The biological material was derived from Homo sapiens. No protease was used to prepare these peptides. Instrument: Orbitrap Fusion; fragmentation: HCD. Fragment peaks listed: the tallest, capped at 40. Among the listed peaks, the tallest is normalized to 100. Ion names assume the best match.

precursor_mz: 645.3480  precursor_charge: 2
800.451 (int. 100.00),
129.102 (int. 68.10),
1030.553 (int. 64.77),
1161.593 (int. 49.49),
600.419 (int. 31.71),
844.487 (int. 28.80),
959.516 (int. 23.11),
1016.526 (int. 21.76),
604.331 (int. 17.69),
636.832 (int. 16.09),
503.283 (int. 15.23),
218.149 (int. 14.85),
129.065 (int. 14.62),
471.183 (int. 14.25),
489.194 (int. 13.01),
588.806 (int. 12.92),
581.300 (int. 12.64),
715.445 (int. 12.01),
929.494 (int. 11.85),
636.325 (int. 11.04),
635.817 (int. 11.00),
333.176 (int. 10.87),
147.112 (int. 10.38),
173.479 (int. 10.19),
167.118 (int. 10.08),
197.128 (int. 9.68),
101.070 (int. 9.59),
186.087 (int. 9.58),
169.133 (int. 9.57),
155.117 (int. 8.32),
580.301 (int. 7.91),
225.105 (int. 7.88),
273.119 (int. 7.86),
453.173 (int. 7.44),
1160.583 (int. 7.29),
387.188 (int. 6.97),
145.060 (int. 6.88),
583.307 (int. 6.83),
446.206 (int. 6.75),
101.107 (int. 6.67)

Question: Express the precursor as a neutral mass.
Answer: The value is 1288.681 Da, the product of (m/z − 1.00728) and 2.

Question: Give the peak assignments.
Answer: 600.42 y5, 715.45 y6 +D, 844.49 y7 +E, 959.52 y8 +D, 1030.55 y9 +A, 1161.59 y10 +M, 581.30 y10++, 446.21 b4, 101.11 a1, 636.83 precursor-NH3++

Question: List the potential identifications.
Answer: KMADEDALRKI, very strong

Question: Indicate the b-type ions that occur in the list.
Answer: b4.

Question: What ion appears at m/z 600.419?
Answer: The peak at m/z 600.419 is the ion y5, which here means the last 5 residues (ALRKI), charge 1+.

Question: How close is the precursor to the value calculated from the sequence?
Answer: The mass error is +0.4 ppm, as the calculated m/z is 645.3477.